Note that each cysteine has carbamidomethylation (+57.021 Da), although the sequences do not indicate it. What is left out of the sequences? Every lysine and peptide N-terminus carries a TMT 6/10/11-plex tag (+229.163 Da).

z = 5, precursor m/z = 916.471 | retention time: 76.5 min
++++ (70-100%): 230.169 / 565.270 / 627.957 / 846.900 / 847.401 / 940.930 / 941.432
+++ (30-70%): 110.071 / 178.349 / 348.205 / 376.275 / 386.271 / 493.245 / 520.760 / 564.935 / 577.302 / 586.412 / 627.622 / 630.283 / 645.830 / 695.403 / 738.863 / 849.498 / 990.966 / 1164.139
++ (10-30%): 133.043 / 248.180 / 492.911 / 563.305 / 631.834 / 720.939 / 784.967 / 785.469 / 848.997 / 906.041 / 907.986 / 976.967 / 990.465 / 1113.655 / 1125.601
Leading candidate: RPPDAGGCLHADTDMGVLCPTGCTLQQTLLNQERPIK (very likely, 90%)
Molecular formula: C187[13C]8H323N55[15N]2O61S4; Intensity explained: 81%; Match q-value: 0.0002; Protein's organism: Mus musculus; Observed mass: 4577.319 Da; Residues the ladder does not order: P2-D4, A5-C8, A11-D12, T13-D14, M15-G16, L18-L25, T28-L30, N31-R34, P35-I36
Peak assignments: 941.432: b16++ iso1; 847.401: b14++ iso1; 565.270: b14+++ iso1; 627.957: b16+++ iso1; 846.900: b14++; 940.930: b16++; 230.169: intact tag; 564.935: b14+++; 627.622: b16+++; 738.863: b12++; 376.275: y1; 645.830: b10++; 990.966: b17++ iso1; 586.412: y3; 577.302: b9++; 110.071: Imm-H; 386.271: b1; 348.205: b4++; 695.403: b4; 520.760: b8++; 849.498: y12++ iso1; 133.043: Imm-C(cam); 785.469: y11++ iso1; 848.997: y12++; 720.939: y10++; 784.967: y11++; 1113.655: y7; 990.465: b17++; 492.911: b12+++

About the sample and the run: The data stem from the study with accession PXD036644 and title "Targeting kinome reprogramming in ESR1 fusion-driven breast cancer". Organisms in this study: Homo sapiens and Mus musculus. Recorded for this sample: material: patient-derived xenograft tumor; clinical group: ER-positive breast cancer; fraction: 05. The protease used was trypsin. Which instrument and fragmentation? LTQ Orbitrap and HCD.